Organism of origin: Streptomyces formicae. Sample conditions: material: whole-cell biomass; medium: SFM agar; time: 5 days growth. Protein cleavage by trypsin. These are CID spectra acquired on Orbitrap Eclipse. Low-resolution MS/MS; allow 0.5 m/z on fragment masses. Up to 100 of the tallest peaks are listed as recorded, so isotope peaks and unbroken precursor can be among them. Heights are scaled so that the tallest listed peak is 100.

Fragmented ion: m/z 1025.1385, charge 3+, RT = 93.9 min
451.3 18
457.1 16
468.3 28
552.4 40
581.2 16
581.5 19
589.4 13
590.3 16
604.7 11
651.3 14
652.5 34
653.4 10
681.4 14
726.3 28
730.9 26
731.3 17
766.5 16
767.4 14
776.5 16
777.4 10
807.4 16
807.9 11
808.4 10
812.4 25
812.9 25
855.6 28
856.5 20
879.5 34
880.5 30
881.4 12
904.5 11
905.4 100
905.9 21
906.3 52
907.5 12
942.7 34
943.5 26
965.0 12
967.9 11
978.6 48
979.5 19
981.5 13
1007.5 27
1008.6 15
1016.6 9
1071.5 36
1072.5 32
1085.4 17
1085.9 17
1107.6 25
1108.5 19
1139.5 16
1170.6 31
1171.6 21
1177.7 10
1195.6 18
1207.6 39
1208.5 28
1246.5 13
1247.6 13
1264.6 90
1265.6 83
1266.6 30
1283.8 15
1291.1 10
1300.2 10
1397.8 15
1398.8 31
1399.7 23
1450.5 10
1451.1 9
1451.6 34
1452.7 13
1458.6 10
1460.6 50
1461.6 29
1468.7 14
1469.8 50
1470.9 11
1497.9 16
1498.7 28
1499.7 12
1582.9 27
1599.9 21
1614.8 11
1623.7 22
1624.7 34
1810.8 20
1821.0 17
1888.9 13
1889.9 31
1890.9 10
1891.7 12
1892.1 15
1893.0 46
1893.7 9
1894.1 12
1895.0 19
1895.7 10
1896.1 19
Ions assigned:
y5 589.4
y7 +TW[+3.9949] 880.5
y8 +T 981.5
y10 +PE 1207.6
y11 +G 1264.6
y13++ +YW 807.4
b3 +[+304.2071]-ADV 590.3
b4 +W 776.5
b8 1246.5
b10 +DV 1460.6
b11++ +Y 812.4
y15-NH3 1810.8
b12++ or b5 905.4
b4 13C 777.4
y7 13C 881.4
y10 13C 1208.5
y11 13C 1265.6
b10 13C 1461.6
Sequence: [+304.2071]-ADVWEPDEDVYWGPETTW[+3.9949]LGDER 85%; another sequence or form 15%
Modifications: a TMTpro tag on the N-terminus and oxidation to kynurenine on W18; Backbone bonds with an ion: 10 of 22; Residues whose order the peaks leave open: A1-V3, E5-E8, D9-V10, P14-E15, T17-W18, L19-R23